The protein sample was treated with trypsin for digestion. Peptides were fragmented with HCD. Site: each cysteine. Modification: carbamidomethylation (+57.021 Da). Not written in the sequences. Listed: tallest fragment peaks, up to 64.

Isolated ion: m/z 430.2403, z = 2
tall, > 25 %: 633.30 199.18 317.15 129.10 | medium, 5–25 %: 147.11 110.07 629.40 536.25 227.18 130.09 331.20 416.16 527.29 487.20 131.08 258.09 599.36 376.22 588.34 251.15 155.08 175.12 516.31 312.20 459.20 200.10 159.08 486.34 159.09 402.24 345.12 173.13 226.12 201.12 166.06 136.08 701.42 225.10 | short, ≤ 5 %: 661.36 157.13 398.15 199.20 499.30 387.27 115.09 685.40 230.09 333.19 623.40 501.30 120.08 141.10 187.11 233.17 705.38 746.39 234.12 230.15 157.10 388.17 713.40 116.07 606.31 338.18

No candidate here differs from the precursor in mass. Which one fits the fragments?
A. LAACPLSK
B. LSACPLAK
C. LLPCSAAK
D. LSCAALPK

LLPCSAAK, option C. How many b and y ions match? 3 for A, 3 for B, 7 for C and 3 for D.

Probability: 0.98
Peaks accounted for: 147.11: y1; 376.22: y4; 536.25: y5; 633.30: y6; 317.15: y6^2; 746.39: y7; 227.18: b2; 129.10: y1-H2O; 130.09: y1-NH3; 201.12: y2-NH3; 199.18: a2; 131.08: internal SA-CO; 159.08: internal SA; 230.09: internal PC-CO; 258.09: internal PC; 345.12: internal PCS; 416.16: internal PCSA; 487.20: internal PCSAA